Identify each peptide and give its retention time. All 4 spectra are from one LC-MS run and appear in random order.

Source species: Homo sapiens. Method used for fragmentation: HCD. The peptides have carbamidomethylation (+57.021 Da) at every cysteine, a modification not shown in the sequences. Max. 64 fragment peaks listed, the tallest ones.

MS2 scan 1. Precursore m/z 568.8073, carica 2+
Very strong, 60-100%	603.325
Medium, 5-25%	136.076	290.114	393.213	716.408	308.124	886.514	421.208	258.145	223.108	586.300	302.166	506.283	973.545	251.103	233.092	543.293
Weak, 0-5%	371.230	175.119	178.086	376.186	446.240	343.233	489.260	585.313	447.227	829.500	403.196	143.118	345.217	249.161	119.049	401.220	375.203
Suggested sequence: YSGLIPPSFR, very high
Interpreted peaks:
* 136.076 = immonium Y
* 175.119 = y1+
* 223.108 = a2+
* 233.092 = b2-H2O+
* 251.103 = b2+
* 258.145 = internal-SGL
* 290.114 = b3-H2O+
* 302.166 = y5++
* 308.124 = b3+
* 371.230 = internal-SGLI
* 393.213 = a4+
* 403.196 = b4-H2O+
* 421.208 = b4+
* 585.313 = y5-H2O+
* 586.300 = y5-NH3+
* 603.325 = y5+
* 716.408 = y6+
* 829.500 = y7+
* 886.514 = y8+
* 973.545 = y9+
RT: 45.5 min

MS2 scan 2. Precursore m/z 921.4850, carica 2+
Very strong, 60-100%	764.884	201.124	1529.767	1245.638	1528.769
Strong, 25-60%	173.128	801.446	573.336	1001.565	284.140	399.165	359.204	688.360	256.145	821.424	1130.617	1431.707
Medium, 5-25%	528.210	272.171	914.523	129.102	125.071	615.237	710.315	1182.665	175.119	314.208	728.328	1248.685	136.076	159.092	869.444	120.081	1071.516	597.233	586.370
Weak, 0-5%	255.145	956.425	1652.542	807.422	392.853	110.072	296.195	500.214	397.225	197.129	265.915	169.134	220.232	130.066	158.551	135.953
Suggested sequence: SILPWDESILDTLSPR, very high
Interpreted peaks:
* 159.092 = immonium W
* 173.128 = a2+
* 175.119 = y1+
* 201.124 = b2+
* 255.145 = y2-NH3+
* 256.145 = internal-PW-CO
* 272.171 = y2+
* 284.140 = internal-PW
* 296.195 = b3-H2O+
* 314.208 = b3+
* 359.204 = y3+
* 397.225 = internal-LPW
* 399.165 = internal-PWD
* 528.210 = internal-PWDE
* 573.336 = y5+
* 615.237 = internal-PWDES
* 688.360 = y6+
* 728.328 = internal-PWDESI
* 764.884 = y13++
* 801.446 = y7+
* 821.424 = y14++
* 869.444 = y15-NH3++
* 914.523 = y8+
* 1001.565 = y9+
* 1130.617 = y10+
* 1245.638 = y11+
* 1431.707 = y12+
* 1528.769 = y13+
* 1529.767 = y13+ 13C
RT: 59.1 min

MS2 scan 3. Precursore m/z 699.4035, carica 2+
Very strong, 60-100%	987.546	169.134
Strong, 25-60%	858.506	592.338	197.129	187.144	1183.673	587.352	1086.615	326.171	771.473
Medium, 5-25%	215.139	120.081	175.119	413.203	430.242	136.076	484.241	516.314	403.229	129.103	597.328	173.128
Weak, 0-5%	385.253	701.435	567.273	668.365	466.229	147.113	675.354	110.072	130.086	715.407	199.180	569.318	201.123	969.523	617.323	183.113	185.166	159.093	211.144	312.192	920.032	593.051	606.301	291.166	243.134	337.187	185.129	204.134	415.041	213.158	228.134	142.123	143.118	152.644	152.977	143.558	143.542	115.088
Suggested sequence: TLPVESAIAIVQ(deam)R, very high
Interpreted peaks:
* 175.119 = y1+
* 185.129 = internal-AI
* 185.166 = internal-IV-CO
* 187.144 = a2+
* 197.129 = b2-H2O+
* 211.144 = internal-LP
* 213.158 = internal-IV
* 215.139 = b2+
* 312.192 = b3+
* 326.171 = internal-PVE
* 403.229 = y3+
* 413.203 = internal-PVES
* 484.241 = internal-PVESA
* 516.314 = y4+
* 587.352 = y5+
* 592.338 = y11++
* 597.328 = internal-PVESAI
* 771.473 = y7+
* 858.506 = y8+
* 987.546 = y9+
* 1086.615 = y10+
* 1183.673 = y11+
RT: 50.7 min

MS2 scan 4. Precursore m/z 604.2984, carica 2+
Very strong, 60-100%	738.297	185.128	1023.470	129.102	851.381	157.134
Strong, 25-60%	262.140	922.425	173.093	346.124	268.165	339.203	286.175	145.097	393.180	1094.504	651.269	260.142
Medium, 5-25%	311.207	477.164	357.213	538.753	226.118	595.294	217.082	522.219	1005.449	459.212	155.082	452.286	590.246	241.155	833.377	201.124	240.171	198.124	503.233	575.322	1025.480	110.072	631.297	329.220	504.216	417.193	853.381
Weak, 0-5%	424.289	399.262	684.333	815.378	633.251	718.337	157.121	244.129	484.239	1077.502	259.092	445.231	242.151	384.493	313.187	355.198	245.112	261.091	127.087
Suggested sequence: LATALSEEMKD, very high
Interpreted peaks:
* 145.097 = internal-AT-CO
* 155.082 = internal-AT-H2O
* 157.134 = a2+
* 173.093 = internal-AT
* 185.128 = b2+
* 201.124 = internal-LS
* 217.082 = internal-SE
* 244.129 = y2-H2O+
* 245.112 = y2-NH3+
* 259.092 = internal-EE
* 260.142 = internal-MK
* 261.091 = internal-EM
* 262.140 = y2+
* 268.165 = b3-H2O+
* 286.175 = b3+
* 329.220 = a4+
* 339.203 = b4-H2O+
* 346.124 = internal-SEE
* 357.213 = b4+
* 393.180 = y3+
* 417.193 = y7-H2O++
* 452.286 = b5-H2O+
* 459.212 = internal-LSEE
* 477.164 = internal-SEEM
* 503.233 = y9-H2O++
* 504.216 = y4-H2O+
* 522.219 = y4+
* 538.753 = y10-H2O++
* 595.294 = p-H2O++
* 633.251 = y5-H2O+
* 651.269 = y5+
* 738.297 = y6+
* 833.377 = y7-H2O+
* 851.381 = y7+
* 922.425 = y8+
* 1005.449 = y9-H2O+
* 1023.470 = y9+
* 1094.504 = y10+
RT: 36.3 min